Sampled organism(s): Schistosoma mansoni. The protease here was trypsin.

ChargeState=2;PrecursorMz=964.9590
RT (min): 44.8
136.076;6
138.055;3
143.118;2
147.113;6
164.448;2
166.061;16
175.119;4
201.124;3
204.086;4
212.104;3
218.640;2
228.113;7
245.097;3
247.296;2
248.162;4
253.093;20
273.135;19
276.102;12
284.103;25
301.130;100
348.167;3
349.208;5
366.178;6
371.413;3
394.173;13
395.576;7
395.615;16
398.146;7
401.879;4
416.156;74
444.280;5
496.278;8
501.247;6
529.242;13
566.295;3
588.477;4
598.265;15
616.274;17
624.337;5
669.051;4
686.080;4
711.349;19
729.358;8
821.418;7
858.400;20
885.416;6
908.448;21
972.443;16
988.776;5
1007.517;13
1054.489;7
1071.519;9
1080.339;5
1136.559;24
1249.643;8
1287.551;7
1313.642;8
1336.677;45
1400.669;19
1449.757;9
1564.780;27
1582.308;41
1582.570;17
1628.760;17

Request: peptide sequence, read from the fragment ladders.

The precursor at m/z 964.9590, charge 2+, has a neutral mass of 1927.903 Da.

Reading the y ions from the C-terminus, with water plus a proton (19.018) as the start:
y1 147.113: +128.095 = K
y2 248.162: +101.049 = T
y3 349.208: +101.046 = T
y4 496.278: +147.070 = F
y5 624.337: +128.059 = Q
y7 885.416: +261.079 = a gap that fits C(+57.02) + T, or M(+15.99) + N (order open)
y8 972.443: +87.027 = S
y9 1071.519: +99.076 = V
y11 1313.642: +242.123 = a gap that fits E + L/I, or K + N (order open)
y12 1400.669: +87.027 = S
From: last y ion; to: whole peptide (MH+); difference: 528.24 = a gap of unknown composition

We read the b series from the N-terminus, starting from a proton (1.007):
b2 301.130: +300.123 = a gap that fits H + Y, or N + W (order open)
b3 416.156: +115.026 = D
b4 529.242: +113.086 = L/I
b5 616.274: +87.032 = S
b6 729.358: +113.084 = L/I
b7 858.400: +129.042 = E

That gives {300.123}DLSLEVS{261.079}QFTTK; these steps do not settle the rest. Any L could be I.

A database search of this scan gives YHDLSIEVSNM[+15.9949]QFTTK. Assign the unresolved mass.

300.123 = YH (calculated 300.122)
261.079 = NM[+15.9949] (calculated 261.078)
Its calculated mass is 1927.899 Da, and the precursor gives 1927.903.

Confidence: near certain
Peak assignments: 136.076 [immonium Y] | 147.113 [y1] | 201.124 [int(LS)] | 248.162 [y2] | 253.093 [int(HD)] | 273.135 [a2] | 276.102 [int(M[+15.9949]Q)] | 301.130 [b2] | 349.208 [y3] | 366.178 [int(HDL)] | 398.146 [b3-H2O] | 416.156 [b3] | 496.278 [y4] | 501.247 [a4] | 529.242 [b4] | 598.265 [b5-H2O] | 616.274 [b5] | 624.337 [y5] | 711.349 [b6-H2O] | 729.358 [b6] | 821.418 [y7-CH4SO] | 858.400 [b7] | 885.416 [y7] | 908.448 [y8-CH4SO] | 972.443 [y8] | 1007.517 [y9-CH4SO] | 1054.489 [y9-NH3] | 1071.519 [y9] | 1136.559 [y10-CH4SO] | 1249.643 [y11-CH4SO] | 1313.642 [y11] | 1336.677 [y12-CH4SO] | 1400.669 [y12] | 1449.757 [y13-CH4SO] | 1564.780 [y14-CH4SO]